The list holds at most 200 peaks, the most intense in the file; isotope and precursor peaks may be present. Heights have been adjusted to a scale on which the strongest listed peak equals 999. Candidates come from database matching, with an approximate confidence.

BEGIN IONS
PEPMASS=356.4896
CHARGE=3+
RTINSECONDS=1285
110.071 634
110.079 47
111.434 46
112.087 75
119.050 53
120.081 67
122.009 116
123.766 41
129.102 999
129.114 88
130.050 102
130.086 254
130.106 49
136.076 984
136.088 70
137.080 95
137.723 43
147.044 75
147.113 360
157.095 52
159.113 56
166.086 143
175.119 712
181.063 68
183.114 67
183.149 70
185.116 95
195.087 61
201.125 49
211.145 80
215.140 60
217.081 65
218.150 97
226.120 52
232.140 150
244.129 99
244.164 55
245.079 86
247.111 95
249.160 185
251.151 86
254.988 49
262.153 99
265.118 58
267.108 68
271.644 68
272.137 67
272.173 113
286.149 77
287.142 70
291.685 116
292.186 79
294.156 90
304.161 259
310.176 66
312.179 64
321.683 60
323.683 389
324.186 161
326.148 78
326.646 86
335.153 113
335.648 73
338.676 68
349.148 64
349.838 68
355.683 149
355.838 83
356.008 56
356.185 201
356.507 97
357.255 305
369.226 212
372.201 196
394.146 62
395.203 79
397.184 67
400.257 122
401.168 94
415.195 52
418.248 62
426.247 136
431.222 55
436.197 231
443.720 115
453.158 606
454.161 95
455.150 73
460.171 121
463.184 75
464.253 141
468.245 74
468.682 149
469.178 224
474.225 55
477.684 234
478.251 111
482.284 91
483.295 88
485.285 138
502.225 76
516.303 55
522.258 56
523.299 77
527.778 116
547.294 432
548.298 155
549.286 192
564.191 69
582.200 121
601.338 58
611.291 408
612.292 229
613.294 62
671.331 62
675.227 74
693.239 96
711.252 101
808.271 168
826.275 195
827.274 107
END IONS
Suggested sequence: LKDEEC[+45.9877]ER
Confidence: 99%
Modifications: methylthio (MMTS) blocking on C6
Chemical formula: C41H70N12O17S2
Precursor mass error: +4.3 ppm
Explained intensity: 19%
Backbone bonds with an ion: 6 of 7
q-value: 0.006
Residues whose order the peaks leave open: D3-E4
Fragment ions:
y1: 175.119
y3: 453.158
y2: 304.161
y7++: 477.684
y7-NH3++: 469.178
y6: 826.275
y7-H2O++: 468.682
y4: 582.200
y6 M+1: 827.274
y5-H2O: 693.239
y3 M+1: 454.161
immonium R: 129.114
y2-H2O: 286.149
immonium R-NH3: 112.087
b4-H2O: 468.245
y4-H2O: 564.191

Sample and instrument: The sample material stems from Rattus norvegicus. Conditions of this sample: strain: BXH6 recombinant inbred; material: liver; genotype: wild type. Peptides were generated by digestion with trypsin. How were the spectra acquired? On Orbitrap Exploris 480, using HCD.